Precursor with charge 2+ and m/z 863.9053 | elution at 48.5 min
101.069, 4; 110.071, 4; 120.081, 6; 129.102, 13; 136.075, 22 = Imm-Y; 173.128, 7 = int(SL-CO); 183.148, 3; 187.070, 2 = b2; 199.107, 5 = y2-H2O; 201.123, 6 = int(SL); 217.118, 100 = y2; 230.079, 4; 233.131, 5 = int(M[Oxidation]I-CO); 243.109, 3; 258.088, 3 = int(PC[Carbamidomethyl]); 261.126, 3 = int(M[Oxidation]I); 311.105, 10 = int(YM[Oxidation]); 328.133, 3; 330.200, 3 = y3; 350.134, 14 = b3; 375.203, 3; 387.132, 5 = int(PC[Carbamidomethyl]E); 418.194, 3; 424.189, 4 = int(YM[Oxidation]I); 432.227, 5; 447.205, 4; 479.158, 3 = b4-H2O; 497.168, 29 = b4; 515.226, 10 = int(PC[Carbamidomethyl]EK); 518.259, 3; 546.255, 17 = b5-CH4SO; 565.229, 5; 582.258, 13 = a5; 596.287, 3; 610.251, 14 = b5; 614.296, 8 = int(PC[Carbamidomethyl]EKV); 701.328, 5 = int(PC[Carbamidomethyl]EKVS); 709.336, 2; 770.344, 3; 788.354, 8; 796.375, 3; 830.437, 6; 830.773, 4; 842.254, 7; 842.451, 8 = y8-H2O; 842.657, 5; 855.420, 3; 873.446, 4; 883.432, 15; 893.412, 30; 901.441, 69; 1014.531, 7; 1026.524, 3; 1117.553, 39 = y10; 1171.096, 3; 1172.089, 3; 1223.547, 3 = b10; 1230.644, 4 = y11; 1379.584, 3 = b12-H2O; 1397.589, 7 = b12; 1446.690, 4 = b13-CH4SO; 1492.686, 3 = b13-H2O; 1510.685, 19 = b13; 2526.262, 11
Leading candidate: GEYM[Oxidation]IPC[Carbamidomethyl]EKVSSLPT
Confidence: 0.99
PTMs: oxidation on M4 and carbamidomethylation on C7 | Elemental formula: C74H119N17O26S2 | Monoisotopic mass: 1725.7954 Da | Mass error: +0.4 ppm | Share of listed intensity explained: 60% | Cleavages seen: 7 of 14 | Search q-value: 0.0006 | Observed mass: 1725.796 Da

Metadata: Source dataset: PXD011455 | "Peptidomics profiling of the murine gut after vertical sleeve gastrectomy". Source organism: Mus musculus. Sample conditions: extract: 80% acetonitrile supernatant, HLB solid phase extraction, reduced and alkylated peptides. Peptides analyzed as is, no protease digest. The instrument was Q Exactive.